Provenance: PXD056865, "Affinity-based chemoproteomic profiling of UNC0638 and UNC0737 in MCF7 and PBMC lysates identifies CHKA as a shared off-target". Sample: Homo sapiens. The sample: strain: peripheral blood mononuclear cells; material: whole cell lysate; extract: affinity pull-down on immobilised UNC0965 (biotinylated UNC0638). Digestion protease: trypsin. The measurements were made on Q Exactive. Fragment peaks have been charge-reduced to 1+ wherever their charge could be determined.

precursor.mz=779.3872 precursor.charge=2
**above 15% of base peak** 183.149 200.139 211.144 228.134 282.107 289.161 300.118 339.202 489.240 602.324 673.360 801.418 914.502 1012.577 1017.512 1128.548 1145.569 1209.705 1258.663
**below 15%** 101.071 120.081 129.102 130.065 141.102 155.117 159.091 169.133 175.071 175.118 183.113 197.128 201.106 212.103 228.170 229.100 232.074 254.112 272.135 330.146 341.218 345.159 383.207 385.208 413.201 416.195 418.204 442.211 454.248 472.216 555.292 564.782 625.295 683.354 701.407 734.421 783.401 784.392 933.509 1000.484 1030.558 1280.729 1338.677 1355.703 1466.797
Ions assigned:
101.07: imm. Q
175.07: a2
175.12: y1
183.15: PI-CO internal
211.14: PI internal
232.07: QC internal
272.14: y2-NH3
282.11: b3-H2O
289.16: y2
300.12: b3
339.20: PIQ internal
345.16: IQC internal
385.21: a4
413.20: b4
416.20: CIQA internal
418.20: y3
442.21: PIQC internal
472.22: y4-NH3
489.24: y4
555.29: PIQCI internal
602.32: y5
673.36: y6
683.35: PIQCIQ internal
783.40: y7-H2O
784.39: y7-NH3
801.42: y7
914.50: y8
1000.48: y9-NH3
1017.51: y9
1128.55: y10-NH3
1145.57: y10
1258.66: y11
1338.68: y12-NH3
1355.70: y12
Rank 1: DSPIQCIQAIAENR
Estimated probability: 99%
Modified residues: none
Chemical formula: C64H108N20O23S
Precursor error: -1.2 ppm
Cleavages seen: 12 of 13
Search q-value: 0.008
Protein's organism: Homo sapiens
Order taken from the database: D1-S2